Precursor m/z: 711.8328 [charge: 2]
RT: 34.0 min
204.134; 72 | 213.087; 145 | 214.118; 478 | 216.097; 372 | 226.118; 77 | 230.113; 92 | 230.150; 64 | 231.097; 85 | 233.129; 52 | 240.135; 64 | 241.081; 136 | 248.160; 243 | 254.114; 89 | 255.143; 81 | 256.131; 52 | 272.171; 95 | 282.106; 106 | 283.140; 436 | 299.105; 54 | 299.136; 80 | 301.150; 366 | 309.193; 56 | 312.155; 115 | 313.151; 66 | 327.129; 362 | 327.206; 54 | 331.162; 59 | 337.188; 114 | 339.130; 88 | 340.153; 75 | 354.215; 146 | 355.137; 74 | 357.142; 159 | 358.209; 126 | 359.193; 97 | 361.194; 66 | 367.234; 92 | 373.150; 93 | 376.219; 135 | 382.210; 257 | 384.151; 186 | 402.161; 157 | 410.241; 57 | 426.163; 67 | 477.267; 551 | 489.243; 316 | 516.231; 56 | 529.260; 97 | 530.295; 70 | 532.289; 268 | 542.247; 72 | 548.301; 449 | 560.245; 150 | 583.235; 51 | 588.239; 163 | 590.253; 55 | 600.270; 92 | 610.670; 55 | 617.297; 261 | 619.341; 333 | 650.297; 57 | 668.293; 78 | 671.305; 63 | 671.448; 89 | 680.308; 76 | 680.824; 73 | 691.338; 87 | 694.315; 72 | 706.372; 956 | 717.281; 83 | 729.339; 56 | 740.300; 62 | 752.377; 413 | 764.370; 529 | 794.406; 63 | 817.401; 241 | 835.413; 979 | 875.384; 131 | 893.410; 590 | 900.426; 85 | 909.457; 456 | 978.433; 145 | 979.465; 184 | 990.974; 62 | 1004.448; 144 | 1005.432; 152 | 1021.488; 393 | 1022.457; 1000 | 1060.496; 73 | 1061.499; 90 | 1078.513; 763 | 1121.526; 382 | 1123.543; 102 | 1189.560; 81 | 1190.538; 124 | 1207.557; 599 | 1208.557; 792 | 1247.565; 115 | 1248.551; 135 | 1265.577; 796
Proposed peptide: (cam)-GTEGWESAATQTK (75%)
Observed mass: 1421.651 Da
What each peak is: y2 (248.160), y3 (376.219), y4 (477.267), y5 (548.301), y6 (619.341), y7 (706.372), y8 (835.413), y9 (1021.488), y10 (1078.513), y11 (1207.557), b2 (216.097), b4 (402.161), b5 (588.239), b6 (717.281), y2-H2O (230.150), y3-H2O (358.209), y3-NH3 (359.193), y5-H2O (530.295), y8-H2O (817.401), y10-H2O (1060.496), y11-NH3 (1190.538), b3-H2O (327.129), b4-H2O (384.151), a5 (560.245), internal SAA (230.113), internal ATQ-H2O (283.140), internal ATQ (301.150), internal TQT-H2O (313.151), internal TQT (331.162), internal EGW-H2O (355.137), internal EGW (373.150), y10-H2O 13C (1061.499), y11 13C (1208.557)

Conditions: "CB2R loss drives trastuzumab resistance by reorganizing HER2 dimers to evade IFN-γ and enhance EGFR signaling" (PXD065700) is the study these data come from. Sample source (organism): Homo sapiens. Recorded for this sample: strain: HEK293T; material: cells; genotype: wild type. The digestion used trypsin. Fragment spectra were generated by HCD and measured on Q Exactive.